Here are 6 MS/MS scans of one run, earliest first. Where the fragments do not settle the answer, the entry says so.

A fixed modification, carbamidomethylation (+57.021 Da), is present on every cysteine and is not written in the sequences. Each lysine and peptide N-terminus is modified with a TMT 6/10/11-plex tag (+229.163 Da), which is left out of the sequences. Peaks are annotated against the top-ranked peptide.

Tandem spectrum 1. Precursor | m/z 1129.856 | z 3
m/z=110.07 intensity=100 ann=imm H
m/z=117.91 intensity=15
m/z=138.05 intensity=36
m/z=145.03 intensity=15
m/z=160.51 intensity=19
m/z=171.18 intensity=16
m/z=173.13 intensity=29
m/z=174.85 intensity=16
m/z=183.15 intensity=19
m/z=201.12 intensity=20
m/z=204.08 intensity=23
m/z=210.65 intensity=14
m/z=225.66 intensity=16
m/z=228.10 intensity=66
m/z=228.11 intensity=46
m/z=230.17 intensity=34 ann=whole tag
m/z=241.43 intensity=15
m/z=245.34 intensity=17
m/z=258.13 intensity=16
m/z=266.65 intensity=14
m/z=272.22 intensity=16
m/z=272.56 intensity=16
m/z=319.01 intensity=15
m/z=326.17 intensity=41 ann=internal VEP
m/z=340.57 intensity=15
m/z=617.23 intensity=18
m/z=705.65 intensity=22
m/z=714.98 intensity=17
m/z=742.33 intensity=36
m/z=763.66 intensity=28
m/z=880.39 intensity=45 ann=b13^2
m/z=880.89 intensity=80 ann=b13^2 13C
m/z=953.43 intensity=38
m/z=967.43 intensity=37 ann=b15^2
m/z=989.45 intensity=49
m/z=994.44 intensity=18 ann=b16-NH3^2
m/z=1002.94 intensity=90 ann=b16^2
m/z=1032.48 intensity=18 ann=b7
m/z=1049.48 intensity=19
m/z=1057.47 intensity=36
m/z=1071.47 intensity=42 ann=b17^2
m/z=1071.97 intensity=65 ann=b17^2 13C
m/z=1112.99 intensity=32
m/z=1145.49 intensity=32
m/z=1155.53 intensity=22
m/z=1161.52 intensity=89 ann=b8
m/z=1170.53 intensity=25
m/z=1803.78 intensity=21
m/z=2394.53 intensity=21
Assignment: TQEQCGVEPRTEDSSAHM[Oxidation]LPLDSQGASLV [possible, 60%]; else another sequence or form [possible, 40%]

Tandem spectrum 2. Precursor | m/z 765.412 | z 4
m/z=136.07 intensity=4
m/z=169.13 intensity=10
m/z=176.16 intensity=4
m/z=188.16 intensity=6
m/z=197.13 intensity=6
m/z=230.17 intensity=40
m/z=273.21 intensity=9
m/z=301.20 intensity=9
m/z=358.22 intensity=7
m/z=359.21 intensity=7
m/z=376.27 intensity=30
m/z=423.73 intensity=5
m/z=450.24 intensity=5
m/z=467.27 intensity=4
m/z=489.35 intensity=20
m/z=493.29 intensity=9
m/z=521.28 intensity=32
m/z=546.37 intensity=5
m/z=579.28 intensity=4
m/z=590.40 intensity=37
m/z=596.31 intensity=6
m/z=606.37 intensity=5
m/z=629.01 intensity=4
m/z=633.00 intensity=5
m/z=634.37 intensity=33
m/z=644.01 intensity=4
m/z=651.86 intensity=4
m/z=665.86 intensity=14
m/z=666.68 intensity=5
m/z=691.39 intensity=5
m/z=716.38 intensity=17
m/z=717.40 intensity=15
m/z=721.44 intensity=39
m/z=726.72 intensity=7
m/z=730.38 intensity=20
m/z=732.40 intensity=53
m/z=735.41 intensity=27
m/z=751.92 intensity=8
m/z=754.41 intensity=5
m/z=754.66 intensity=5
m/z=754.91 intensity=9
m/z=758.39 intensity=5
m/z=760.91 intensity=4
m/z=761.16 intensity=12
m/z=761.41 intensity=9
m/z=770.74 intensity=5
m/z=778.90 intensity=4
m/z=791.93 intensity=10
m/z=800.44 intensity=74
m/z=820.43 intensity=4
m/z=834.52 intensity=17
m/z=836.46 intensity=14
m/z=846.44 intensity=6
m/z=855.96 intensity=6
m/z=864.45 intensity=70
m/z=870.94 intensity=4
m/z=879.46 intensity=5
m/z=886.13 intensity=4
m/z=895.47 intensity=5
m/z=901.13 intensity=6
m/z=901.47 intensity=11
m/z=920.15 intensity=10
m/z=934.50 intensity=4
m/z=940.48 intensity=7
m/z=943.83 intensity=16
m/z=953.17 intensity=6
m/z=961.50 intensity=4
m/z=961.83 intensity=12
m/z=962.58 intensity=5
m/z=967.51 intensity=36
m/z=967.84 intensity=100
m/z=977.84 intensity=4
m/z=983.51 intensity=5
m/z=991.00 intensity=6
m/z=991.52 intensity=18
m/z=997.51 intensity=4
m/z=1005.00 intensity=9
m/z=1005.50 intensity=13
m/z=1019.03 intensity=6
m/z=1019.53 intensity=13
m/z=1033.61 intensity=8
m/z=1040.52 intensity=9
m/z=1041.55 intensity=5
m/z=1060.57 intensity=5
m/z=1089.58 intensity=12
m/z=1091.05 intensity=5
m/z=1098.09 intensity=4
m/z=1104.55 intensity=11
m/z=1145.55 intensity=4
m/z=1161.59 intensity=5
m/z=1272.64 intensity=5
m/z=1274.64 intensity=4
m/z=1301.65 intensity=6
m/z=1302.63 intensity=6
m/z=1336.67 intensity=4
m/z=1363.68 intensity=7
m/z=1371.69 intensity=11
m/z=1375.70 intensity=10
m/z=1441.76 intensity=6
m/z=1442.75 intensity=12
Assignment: no peptide assigned

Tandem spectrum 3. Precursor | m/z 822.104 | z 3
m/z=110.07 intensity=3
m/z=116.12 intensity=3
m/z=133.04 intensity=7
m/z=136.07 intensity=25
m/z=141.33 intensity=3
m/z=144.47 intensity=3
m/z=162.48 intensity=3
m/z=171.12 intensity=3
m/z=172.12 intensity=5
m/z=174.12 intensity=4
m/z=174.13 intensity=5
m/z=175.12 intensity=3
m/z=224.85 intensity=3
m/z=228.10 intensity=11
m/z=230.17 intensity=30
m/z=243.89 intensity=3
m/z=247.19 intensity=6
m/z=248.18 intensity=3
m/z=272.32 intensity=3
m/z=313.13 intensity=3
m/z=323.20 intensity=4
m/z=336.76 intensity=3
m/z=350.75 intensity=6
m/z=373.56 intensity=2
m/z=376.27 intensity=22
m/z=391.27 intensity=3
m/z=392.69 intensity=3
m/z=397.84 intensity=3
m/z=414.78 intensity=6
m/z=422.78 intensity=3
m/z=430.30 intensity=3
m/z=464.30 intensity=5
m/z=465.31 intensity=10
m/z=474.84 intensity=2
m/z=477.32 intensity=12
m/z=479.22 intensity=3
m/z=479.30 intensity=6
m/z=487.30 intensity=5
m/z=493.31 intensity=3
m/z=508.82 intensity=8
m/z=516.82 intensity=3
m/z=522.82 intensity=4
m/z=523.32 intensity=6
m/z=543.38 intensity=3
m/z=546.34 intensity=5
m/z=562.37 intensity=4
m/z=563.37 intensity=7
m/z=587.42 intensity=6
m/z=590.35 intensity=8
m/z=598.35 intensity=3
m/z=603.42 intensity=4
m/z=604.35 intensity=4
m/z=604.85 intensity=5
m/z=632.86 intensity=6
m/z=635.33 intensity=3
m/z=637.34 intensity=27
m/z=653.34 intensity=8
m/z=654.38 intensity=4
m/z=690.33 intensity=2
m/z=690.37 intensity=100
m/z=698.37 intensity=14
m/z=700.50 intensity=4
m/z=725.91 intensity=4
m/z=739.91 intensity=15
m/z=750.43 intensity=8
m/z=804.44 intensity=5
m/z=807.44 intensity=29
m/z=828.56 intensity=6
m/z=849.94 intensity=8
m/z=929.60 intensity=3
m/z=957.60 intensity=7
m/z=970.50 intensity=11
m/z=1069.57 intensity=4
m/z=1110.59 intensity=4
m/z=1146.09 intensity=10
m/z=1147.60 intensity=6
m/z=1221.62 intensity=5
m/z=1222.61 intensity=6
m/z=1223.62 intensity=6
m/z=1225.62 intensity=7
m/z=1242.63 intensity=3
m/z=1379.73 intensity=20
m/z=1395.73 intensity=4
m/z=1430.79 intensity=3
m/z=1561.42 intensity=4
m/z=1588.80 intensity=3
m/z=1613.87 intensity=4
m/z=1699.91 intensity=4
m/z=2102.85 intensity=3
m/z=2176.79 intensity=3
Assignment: unidentified

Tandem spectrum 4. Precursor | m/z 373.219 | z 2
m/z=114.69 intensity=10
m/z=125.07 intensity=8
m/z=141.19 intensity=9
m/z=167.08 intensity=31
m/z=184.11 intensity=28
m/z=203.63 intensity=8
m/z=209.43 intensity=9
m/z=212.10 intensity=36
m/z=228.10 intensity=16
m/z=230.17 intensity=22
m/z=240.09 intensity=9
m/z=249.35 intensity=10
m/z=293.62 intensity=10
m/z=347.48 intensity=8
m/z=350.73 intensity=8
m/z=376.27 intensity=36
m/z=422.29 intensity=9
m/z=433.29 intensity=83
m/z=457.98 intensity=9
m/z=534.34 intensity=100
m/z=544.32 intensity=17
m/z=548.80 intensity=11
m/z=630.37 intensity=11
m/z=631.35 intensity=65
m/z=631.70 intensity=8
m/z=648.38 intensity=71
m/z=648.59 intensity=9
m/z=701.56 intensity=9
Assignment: unassigned

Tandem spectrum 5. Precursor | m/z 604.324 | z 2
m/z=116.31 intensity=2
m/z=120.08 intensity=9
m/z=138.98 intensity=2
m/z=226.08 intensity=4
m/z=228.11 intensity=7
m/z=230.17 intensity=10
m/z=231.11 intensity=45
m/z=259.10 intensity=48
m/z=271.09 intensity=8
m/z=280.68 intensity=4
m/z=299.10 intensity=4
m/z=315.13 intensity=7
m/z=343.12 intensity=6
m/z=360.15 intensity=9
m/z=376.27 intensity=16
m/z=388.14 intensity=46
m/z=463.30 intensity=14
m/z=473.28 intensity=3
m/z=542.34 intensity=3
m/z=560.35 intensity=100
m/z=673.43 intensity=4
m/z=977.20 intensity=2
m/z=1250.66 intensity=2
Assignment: none found

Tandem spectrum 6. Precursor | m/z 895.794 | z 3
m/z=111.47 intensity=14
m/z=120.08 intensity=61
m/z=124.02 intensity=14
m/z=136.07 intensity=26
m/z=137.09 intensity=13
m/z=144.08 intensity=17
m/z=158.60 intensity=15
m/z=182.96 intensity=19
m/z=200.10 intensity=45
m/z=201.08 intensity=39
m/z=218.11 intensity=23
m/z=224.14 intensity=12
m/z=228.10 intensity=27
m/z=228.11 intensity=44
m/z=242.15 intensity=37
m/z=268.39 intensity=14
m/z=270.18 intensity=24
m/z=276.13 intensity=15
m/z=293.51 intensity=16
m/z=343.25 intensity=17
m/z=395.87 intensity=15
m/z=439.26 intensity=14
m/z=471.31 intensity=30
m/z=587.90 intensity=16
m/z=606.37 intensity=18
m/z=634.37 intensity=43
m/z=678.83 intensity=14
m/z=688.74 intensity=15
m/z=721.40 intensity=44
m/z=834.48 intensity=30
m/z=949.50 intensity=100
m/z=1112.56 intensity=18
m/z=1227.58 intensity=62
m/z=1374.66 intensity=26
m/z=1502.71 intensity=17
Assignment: unknown

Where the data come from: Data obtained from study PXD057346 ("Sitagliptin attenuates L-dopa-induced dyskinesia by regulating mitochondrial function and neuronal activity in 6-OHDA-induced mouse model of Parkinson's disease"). In terms of species, the sample is from Mus musculus. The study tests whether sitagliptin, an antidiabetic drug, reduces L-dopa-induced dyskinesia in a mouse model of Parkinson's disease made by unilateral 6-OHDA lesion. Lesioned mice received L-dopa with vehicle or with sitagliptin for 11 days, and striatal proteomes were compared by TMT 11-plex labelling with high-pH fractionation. Recorded for this sample: run type: fraction series; material: striatum; mixed conditions: vehicle + L-dopa and sitagliptin + L-dopa; fraction: fraction 09. Digestion protease: trypsin. The measurements used Orbitrap Exploris 240 as the mass spectrometer and HCD for fragmentation.